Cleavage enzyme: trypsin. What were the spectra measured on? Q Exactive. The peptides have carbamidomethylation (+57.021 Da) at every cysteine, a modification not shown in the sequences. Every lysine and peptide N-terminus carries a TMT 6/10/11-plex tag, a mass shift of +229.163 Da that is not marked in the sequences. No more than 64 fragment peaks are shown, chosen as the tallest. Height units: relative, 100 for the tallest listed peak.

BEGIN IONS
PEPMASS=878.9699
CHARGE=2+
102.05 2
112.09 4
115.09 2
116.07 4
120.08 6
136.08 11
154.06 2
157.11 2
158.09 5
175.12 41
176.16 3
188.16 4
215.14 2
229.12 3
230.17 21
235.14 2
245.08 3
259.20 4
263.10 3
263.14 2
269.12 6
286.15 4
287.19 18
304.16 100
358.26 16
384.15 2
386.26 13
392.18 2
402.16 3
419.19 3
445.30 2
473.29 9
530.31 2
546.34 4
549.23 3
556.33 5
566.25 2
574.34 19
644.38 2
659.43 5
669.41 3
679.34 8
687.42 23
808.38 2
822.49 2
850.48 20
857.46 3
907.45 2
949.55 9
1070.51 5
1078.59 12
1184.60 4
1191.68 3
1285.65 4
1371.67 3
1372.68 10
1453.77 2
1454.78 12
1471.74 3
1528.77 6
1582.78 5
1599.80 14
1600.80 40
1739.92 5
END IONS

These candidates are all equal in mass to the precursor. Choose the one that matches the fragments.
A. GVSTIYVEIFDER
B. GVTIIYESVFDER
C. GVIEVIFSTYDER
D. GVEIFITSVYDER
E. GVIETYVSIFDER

Candidate A: GVSTIYVEIFDER.

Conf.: near certain, 99%
Peak annotations:
* 102.05 = imm E
* 112.09 = imm R-NH3
* 120.08 = imm F
* 136.08 = imm Y
* 157.11 = y1-H2O
* 158.09 = y1-NH3
* 175.12 = y1
* 215.14 = internal TI
* 229.12 = internal VE
* 230.17 = whole tag
* 235.14 = internal YV-CO
* 245.08 = internal DE
* 259.20 = a1
* 263.10 = internal FD
* 263.14 = internal YV
* 286.15 = y2-H2O
* 287.19 = b1
* 304.16 = y2
* 358.26 = a2
* 386.26 = b2
* 392.18 = internal YVE
* 402.16 = y3-NH3
* 419.19 = y3
* 445.30 = a3
* 473.29 = b3
* 546.34 = a4
* 549.23 = y4-NH3
* 556.33 = b4-H2O
* 566.25 = y4
* 574.34 = b4
* 659.43 = a5
* 669.41 = b5-H2O
* 679.34 = y5
* 687.42 = b5
* 808.38 = y6
* 822.49 = a6
* 850.48 = b6
* 907.45 = y7
* 949.55 = b7
* 1070.51 = y8
* 1078.59 = b8
* 1191.68 = b9
* 1371.67 = y11
* 1453.77 = b11